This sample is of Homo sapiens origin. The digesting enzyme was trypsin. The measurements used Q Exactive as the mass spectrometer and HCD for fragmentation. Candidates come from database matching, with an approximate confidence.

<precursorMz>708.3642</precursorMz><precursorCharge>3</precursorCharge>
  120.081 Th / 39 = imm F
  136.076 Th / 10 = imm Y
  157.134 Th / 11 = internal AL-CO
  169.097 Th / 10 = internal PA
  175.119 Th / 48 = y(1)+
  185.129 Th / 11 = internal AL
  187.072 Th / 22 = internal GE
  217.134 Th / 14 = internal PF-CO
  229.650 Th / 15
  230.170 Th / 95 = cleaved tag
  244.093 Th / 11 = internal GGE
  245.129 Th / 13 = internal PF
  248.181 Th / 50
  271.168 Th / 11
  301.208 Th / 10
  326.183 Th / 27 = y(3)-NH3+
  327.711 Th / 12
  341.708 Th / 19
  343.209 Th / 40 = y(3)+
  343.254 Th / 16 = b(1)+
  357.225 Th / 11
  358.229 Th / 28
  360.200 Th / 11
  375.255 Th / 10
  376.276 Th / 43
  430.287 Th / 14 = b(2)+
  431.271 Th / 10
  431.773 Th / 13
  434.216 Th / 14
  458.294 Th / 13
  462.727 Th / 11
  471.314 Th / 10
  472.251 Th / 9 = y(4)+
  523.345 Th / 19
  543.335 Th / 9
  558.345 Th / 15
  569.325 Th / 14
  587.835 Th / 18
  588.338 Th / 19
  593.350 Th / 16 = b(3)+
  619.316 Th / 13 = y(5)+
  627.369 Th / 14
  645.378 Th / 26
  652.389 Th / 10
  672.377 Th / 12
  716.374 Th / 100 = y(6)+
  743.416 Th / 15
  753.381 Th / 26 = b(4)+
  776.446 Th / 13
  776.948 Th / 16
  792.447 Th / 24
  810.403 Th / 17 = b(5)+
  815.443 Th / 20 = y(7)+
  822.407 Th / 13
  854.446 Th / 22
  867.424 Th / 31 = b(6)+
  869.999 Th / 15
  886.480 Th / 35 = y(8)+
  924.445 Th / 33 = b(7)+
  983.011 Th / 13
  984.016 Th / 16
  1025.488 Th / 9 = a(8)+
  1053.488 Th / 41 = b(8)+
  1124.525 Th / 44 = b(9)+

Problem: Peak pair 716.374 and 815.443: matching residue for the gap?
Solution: The peaks are 99.069 apart, matching valine (V) with residue mass 99.068.

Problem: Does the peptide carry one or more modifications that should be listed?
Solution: Yes, the peptide is modified: a TMT 6/10/11-plex tag on the N-terminus and carbamidomethylation on C4.

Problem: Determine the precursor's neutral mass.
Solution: (m/z − 1.00728) × 3 = 2122.071 Da.

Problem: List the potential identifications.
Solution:
1) (tmt)-LSYC(cam)GGGEALAVPFEPAR	very high

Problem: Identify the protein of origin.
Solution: UPF0598 protein C8orf82 (C8orf82, Q6P1X6), residues 127 to 144.

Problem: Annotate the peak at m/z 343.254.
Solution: You are looking at b(1)+ at m/z 343.254, which corresponds to the first residue (L), charge 1+.

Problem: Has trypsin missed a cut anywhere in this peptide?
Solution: No site was missed.

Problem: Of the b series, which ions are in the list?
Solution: b1, b2, b3, b4, b5, b6, b7, b8 and b9.